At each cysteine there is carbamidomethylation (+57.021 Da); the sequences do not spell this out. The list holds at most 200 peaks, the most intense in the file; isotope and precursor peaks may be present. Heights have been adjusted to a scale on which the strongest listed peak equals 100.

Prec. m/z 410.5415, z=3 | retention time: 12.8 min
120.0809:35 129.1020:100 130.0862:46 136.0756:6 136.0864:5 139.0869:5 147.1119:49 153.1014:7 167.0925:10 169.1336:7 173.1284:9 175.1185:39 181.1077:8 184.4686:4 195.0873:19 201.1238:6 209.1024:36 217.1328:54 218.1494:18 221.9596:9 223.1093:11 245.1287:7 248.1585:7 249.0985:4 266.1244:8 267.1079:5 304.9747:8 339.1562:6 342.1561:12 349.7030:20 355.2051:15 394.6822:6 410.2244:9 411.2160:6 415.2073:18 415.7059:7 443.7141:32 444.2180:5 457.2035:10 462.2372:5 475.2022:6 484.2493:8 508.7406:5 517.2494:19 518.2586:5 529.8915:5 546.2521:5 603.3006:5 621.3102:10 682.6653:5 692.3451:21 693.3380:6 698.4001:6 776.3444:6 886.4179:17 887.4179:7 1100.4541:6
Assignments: 120.08 is imm F; 129.10 is y1-H2O; 130.09 is y1-NH3; 147.11 is y1; 169.13 is a2; 201.12 is y2-NH3; 218.15 is y2; 266.12 is int GHA; 342.16 is int FGH; 355.21 is y3; 415.21 is y7++; 415.71 is y7++ isotope; 443.71 is y8++; 444.22 is y8++ isotope; 475.20 is int HAHE; 484.25 is y4; 508.74 is y9-NH3++; 517.25 is y9++; 603.30 is y5-H2O; 621.31 is y5; 692.35 is y6; 886.42 is y8; 887.42 is y8 isotope
Rank 1: VPFGHAHEHAK
Probability correct: 0.99
Molecular formula: C56H80N18O14
Matched intensity: 56%
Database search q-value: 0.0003

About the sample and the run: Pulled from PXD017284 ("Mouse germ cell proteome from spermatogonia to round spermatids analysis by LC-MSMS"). Derived from Mus musculus. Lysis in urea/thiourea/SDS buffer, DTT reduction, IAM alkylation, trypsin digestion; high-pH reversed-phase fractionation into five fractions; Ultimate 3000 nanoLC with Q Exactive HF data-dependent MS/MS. Experimental condition: material: male germ cells; fraction: fraction 2. Proteins were cut into peptides with trypsin. Tandem mass spectra were obtained on Q Exactive HF by means of HCD fragmentation.